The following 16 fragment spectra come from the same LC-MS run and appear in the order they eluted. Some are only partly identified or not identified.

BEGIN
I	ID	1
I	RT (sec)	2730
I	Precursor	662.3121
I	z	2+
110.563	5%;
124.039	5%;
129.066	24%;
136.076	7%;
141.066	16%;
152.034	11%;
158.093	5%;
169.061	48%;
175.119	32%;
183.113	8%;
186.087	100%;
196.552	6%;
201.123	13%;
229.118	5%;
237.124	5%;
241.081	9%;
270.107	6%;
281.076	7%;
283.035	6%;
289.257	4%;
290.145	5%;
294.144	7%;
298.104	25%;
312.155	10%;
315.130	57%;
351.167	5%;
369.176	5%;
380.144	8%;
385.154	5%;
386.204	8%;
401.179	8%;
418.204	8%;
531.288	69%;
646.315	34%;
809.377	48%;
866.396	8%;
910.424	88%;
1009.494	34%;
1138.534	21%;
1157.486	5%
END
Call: GQEVTYDLQDR
Confidence: 0.99
Theoretical neutral mass: 1322.6103 Da; Precursor error: -0.5 ppm
Annotated peaks:
m/z 136.076: imm Y
m/z 158.093: a2
m/z 169.061: b2-NH3
m/z 175.119: y1
m/z 183.113: int(VT-H2O)
m/z 186.087: b2
m/z 201.123: int(VT)
m/z 229.118: int(EV)
m/z 290.145: y2
m/z 298.104: b3-NH3
m/z 315.130: b3
m/z 380.144: int(TYD)
m/z 401.179: y3-NH3
m/z 418.204: y3
m/z 531.288: y4
m/z 646.315: y5
m/z 809.377: y6
m/z 910.424: y7
m/z 1009.494: y8
m/z 1138.534: y9

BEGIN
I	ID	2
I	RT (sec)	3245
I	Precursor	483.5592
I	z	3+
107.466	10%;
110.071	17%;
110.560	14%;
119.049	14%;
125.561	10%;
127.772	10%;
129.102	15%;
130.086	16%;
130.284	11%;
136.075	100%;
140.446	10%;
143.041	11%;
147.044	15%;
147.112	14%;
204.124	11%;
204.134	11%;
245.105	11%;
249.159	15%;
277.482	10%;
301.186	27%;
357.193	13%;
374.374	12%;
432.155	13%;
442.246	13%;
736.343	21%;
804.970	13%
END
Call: YPGLHSFC(cam)DAPGK
Confidence: 0.90
Theoretical neutral mass: 1447.6554 Da; Precursor error: +0.2 ppm
Annotated peaks:
m/z 110.071: imm H
m/z 129.102: y1-H2O
m/z 130.086: y1-NH3
m/z 136.075: imm Y
m/z 147.112: y1
m/z 204.134: y2
m/z 301.186: y3

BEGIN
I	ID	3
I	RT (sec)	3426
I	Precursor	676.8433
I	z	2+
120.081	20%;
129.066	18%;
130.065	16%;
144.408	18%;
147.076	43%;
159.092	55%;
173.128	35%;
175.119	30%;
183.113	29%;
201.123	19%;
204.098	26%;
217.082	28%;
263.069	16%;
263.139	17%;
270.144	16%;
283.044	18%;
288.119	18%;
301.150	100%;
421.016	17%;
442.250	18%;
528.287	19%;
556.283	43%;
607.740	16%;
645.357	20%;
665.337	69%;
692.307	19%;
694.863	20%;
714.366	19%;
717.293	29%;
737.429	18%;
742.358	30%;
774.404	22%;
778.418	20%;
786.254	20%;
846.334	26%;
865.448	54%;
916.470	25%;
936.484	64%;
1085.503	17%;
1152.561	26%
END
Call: LSSEASLNNYVR
Confidence: 0.99
Theoretical neutral mass: 1351.6732 Da; Precursor error: -0.8 ppm
Annotated peaks:
m/z 173.128: a2
m/z 175.119: y1
m/z 183.113: b2-H2O
m/z 201.123: b2
m/z 270.144: b3-H2O
m/z 288.119: int(SEA)
m/z 665.337: y5
m/z 778.418: y6
m/z 865.448: y7
m/z 936.484: y8
m/z 1152.561: y10

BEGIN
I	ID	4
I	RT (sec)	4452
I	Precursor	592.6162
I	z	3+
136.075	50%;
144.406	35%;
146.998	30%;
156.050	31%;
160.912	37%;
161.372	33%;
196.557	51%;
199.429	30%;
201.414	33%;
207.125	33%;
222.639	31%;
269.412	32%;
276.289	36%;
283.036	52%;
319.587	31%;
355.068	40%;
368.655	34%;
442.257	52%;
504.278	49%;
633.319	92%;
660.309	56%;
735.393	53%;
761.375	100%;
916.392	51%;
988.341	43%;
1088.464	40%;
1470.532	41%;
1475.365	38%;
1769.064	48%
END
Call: YPHFQDQVQEELSR
Confidence: 0.90
Theoretical neutral mass: 1774.8275 Da; Precursor error: -0.4 ppm
Annotated peaks:
m/z 136.075: imm Y
m/z 504.278: y4
m/z 633.319: y5
m/z 761.375: y6
m/z 916.392: b7

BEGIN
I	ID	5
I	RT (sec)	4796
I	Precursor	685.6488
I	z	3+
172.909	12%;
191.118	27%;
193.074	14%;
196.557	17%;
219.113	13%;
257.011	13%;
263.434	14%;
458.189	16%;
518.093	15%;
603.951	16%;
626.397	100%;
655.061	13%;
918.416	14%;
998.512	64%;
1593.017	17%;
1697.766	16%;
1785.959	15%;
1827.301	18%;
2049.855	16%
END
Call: FADDMEGYKPC(cam)DPQIIR
Confidence: 0.60
Annotated peaks:
m/z 191.118: a2
m/z 219.113: b2
m/z 626.397: y5
m/z 998.512: y8

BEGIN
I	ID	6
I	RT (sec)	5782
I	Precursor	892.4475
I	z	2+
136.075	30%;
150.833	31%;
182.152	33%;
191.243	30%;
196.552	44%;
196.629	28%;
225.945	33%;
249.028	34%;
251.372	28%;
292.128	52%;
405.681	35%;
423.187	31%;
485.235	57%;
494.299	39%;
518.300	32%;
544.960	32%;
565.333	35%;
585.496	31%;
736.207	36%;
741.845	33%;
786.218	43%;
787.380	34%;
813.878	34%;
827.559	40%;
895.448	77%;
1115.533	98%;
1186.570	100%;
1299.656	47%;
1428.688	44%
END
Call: LNQELAGYTGGDASFLK
Confidence: 0.90
Theoretical neutral mass: 1782.8788 Da; Precursor error: +0.9 ppm
Annotated peaks:
m/z 136.075: imm Y
m/z 292.128: int(AGY)
m/z 485.235: b4
m/z 494.299: y4
m/z 565.333: y5
m/z 895.448: y9
m/z 1115.533: y11
m/z 1186.570: y12
m/z 1299.656: y13
m/z 1428.688: y14

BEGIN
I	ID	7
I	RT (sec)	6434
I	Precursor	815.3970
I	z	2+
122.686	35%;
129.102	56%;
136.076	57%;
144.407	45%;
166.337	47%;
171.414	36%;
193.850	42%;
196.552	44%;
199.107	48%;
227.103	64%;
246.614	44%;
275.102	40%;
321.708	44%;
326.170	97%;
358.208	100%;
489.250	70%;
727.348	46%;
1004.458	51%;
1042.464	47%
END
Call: VPEVDEIEMVMPNK
Confidence: 0.90
Theoretical neutral mass: 1628.7790 Da; Precursor error: +0.3 ppm
Annotated peaks:
m/z 129.102: y1-H2O
m/z 326.170: b3
m/z 358.208: y3
m/z 489.250: y4
m/z 1042.464: b9

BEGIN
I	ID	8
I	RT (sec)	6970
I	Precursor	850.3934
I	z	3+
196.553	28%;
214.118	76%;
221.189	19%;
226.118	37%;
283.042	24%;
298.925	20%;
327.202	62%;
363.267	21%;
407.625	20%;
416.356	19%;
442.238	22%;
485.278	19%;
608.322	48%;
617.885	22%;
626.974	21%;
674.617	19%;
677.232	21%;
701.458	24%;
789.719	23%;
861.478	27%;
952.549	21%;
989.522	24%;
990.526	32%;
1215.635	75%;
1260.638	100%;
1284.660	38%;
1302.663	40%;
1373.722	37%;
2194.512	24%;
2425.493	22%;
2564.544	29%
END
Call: EENPANEGFC(cam)VSPQEC(cam)LGTGLLK
Confidence: 0.60
Annotated peaks:
m/z 608.322: y11²⁺
m/z 701.458: y7
m/z 861.478: y8
m/z 990.526: y9
m/z 1215.635: y11
m/z 1284.660: y12-H2O
m/z 1302.663: y12

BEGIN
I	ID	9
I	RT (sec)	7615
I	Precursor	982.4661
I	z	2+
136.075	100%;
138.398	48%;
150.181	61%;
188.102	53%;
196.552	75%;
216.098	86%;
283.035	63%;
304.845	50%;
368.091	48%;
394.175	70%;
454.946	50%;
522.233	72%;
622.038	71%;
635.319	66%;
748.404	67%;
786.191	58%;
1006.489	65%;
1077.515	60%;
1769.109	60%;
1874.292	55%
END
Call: NTDLDQSLAEELLQC(cam)SK
Confidence: 0.90
Theoretical neutral mass: 1962.9204 Da; Precursor error: -1.4 ppm
Annotated peaks:
m/z 188.102: a2
m/z 216.098: b2
m/z 394.175: y3
m/z 522.233: y4
m/z 635.319: y5
m/z 748.404: y6
m/z 1006.489: y8
m/z 1077.515: y9

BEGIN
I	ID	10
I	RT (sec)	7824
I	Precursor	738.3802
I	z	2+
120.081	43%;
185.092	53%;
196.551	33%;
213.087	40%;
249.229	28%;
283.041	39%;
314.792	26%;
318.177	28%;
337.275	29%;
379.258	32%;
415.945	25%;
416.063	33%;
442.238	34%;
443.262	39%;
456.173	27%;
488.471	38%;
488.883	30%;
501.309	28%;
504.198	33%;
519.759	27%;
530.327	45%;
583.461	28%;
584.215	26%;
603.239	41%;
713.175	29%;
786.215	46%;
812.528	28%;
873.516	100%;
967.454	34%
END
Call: DPENFPFVVLGNK
Confidence: 0.90
Theoretical neutral mass: 1474.7456 Da; Precursor error: +0.1 ppm
Annotated peaks:
m/z 120.081: imm F
m/z 185.092: a2
m/z 213.087: b2
m/z 318.177: y3
m/z 443.262: int(PFVV)
m/z 456.173: b4
m/z 530.327: y5
m/z 603.239: b5
m/z 873.516: y8

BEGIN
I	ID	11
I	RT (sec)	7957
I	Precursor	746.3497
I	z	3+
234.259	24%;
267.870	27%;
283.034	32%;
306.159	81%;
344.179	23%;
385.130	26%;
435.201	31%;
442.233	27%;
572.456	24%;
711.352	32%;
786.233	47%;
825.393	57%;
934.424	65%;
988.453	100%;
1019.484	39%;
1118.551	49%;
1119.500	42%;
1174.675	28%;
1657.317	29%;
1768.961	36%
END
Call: VPDDHAIADLAMYNYIEMR
Confidence: 0.90
Theoretical neutral mass: 2236.0293 Da; Precursor error: -0.9 ppm
Annotated peaks:
m/z 306.159: y2
m/z 435.201: y3
m/z 711.352: y5
m/z 825.393: y6
m/z 934.424: b9
m/z 988.453: y7
m/z 1118.551: b11
m/z 1119.500: y8

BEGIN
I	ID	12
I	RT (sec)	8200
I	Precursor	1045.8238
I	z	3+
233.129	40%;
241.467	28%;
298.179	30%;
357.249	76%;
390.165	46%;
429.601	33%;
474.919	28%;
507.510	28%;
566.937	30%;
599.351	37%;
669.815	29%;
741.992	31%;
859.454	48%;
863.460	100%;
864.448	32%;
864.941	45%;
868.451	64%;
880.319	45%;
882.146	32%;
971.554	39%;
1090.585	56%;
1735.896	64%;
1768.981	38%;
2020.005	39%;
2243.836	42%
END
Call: DGSC(cam)SVEYIPYEPGTYNLNITYGGQPIK
Confidence: 0.60
Annotated peaks:
m/z 357.249: y3
m/z 390.165: int(PYE)
m/z 599.351: y6
m/z 859.454: y16-H2O²⁺
m/z 863.460: y8
m/z 868.451: y16²⁺
m/z 880.319: b8-H2O
m/z 1090.585: y10
m/z 1735.896: y16

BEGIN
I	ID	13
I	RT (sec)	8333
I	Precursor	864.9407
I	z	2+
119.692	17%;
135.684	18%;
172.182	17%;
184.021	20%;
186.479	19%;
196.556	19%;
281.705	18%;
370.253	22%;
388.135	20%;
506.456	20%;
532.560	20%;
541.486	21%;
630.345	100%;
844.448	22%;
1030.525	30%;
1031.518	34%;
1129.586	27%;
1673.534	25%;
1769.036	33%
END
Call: EEELVVWVDPLDGTK
Confidence: 0.90
Theoretical neutral mass: 1727.8618 Da; Precursor error: +2.9 ppm
Annotated peaks:
m/z 388.135: b3
m/z 630.345: y6
m/z 844.448: y8
m/z 1030.525: y9
m/z 1129.586: y10

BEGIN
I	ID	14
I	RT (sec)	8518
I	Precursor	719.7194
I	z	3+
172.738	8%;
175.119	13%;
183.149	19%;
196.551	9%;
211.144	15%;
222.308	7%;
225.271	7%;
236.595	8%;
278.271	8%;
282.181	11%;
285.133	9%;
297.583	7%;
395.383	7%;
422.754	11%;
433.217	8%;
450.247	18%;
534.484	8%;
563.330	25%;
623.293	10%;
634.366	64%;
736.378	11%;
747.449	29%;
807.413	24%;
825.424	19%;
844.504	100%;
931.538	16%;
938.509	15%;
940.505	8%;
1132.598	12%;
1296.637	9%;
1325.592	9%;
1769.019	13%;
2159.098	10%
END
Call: EAGVFHLALSGGSSPLALFQR
Confidence: 0.99
Theoretical neutral mass: 2156.1378 Da; Precursor error: -0.7 ppm
Annotated peaks:
m/z 175.119: y1
m/z 183.149: int(PL-CO)
m/z 211.144: int(PL)
m/z 282.181: int(PLA)
m/z 285.133: int(FH)
m/z 422.754: y7²⁺
m/z 433.217: y3-NH3
m/z 450.247: y3
m/z 563.330: y4
m/z 623.293: b6-H2O
m/z 634.366: y5
m/z 736.378: b7-H2O
m/z 747.449: y6
m/z 807.413: b8-H2O
m/z 825.424: b8
m/z 844.504: y7
m/z 931.538: y8
m/z 938.509: b9

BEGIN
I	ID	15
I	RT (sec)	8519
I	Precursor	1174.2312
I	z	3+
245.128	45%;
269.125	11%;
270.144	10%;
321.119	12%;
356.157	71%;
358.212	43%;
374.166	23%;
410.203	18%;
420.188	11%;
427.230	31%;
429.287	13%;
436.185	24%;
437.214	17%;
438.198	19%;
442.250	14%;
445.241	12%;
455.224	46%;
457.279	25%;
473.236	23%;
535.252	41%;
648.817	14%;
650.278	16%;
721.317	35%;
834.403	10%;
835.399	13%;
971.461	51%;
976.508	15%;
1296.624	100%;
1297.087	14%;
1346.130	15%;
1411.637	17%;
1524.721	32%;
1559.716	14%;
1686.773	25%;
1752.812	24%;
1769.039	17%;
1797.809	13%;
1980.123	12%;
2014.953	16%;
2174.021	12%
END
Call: SQGTVPFLVSC(cam)TAGTTVQGAFDPLDHIADVC(cam)EK
Confidence: 0.90
Theoretical neutral mass: 3519.6650 Da; Precursor error: +1.9 ppm
Annotated peaks:
m/z 245.128: int(PF)
m/z 356.157: b4-H2O
m/z 358.212: int(PFL)
m/z 374.166: b4
m/z 436.185: y3
m/z 437.214: int(DHIA)
m/z 445.241: a5
m/z 455.224: b5-H2O
m/z 457.279: int(VPFL)
m/z 473.236: b5
m/z 535.252: y4
m/z 648.817: y11²⁺
m/z 650.278: y5
m/z 721.317: y6
m/z 834.403: y7
m/z 971.461: y8
m/z 1296.624: y11
m/z 1346.130: y25²⁺
m/z 1411.637: y12
m/z 1524.721: y28²⁺
m/z 1686.773: y15
m/z 1797.809: y16-NH3
m/z 2014.953: y18

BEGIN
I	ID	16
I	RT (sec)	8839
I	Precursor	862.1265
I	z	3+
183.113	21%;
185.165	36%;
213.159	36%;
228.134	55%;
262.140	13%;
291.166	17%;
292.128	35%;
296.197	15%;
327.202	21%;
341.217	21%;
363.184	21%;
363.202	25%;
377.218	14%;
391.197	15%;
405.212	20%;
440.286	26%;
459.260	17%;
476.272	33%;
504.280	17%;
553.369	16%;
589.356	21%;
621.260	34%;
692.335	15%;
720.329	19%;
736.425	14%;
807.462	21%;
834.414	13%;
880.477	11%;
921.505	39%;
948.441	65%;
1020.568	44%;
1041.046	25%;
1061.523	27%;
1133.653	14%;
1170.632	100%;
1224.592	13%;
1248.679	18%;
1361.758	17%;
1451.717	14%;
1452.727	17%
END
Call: VGAYLPGAHEEVLDIVNAFILTDK
Confidence: 0.99
Theoretical neutral mass: 2583.3585 Da; Precursor error: -0.3 ppm
Annotated peaks:
m/z 185.165: int(VL-CO)
m/z 213.159: int(VL)
m/z 228.134: b3
m/z 262.140: y2
m/z 292.128: int(GAY)
m/z 327.202: int(IVN)
m/z 363.184: y3
m/z 363.202: a4
m/z 391.197: b4
m/z 405.212: int(GAYL)
m/z 476.272: y4
m/z 504.280: b5
m/z 589.356: y5
m/z 621.260: int(PGAHEE)
m/z 736.425: y6
m/z 807.462: y7
m/z 921.505: y8
m/z 1020.568: y9
m/z 1041.046: y19²⁺
m/z 1133.653: y10
m/z 1248.679: y11
m/z 1361.758: y12
m/z 1451.717: b14
m/z 1452.727: b14 iso1

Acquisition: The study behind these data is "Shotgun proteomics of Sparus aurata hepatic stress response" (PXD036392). Sample source (organism): Sparus aurata. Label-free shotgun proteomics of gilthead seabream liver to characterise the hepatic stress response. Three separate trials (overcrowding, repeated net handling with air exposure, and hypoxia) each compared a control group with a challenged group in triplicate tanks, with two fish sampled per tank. Experimental condition: material: liver; trial: net handling; time: 45 days. Enzyme used for proteolysis: trypsin. MS instrument: Q Exactive.